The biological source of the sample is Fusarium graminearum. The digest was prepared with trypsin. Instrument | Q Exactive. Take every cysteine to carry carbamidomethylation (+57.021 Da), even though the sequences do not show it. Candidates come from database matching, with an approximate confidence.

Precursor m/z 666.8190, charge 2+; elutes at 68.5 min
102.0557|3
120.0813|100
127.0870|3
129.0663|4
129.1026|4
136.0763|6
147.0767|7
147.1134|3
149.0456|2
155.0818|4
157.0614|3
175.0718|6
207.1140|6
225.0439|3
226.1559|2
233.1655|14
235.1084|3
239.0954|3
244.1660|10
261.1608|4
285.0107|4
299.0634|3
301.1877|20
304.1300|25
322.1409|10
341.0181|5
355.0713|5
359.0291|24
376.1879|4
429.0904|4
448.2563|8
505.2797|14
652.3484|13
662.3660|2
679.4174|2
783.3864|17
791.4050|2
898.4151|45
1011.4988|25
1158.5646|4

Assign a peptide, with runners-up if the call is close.
#1 SSFLDMFGFGPK (prob. 99%)

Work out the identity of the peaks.
- Imm-F, 120.0813
- int GP-CO, 127.0870
- y(1)-H2O, 129.1026
- a(2), 147.0767
- y(1), 147.1134
- int GP, 155.0818
- b(2)-H2O, 157.0614
- b(2), 175.0718
- int SF-CO, 207.1140
- y(2)-H2O, 226.1559
- int FL-CO, 233.1655
- int SF, 235.1084
- y(2), 244.1660
- int FL, 261.1608
- y(3), 301.1877
- b(3)-H2O, 304.1300
- b(3), 322.1409
- int FLD, 376.1879
- y(4), 448.2563
- y(5), 505.2797
- y(6), 652.3484
- y(7), 783.3864
- y(8), 898.4151
- y(9), 1011.4988
- y(10), 1158.5646

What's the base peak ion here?
What appears at m/z 120.0813 is Imm-F, namely the immonium ion of phenylalanine.

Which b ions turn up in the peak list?
b2 and b3.

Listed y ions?
y1, y2, y3, y4, y5, y6, y7, y8, y9 and y10.

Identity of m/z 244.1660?
The peak at m/z 244.1660 is assigned to y(2), which represents the last 2 residues (PK), charge 1+.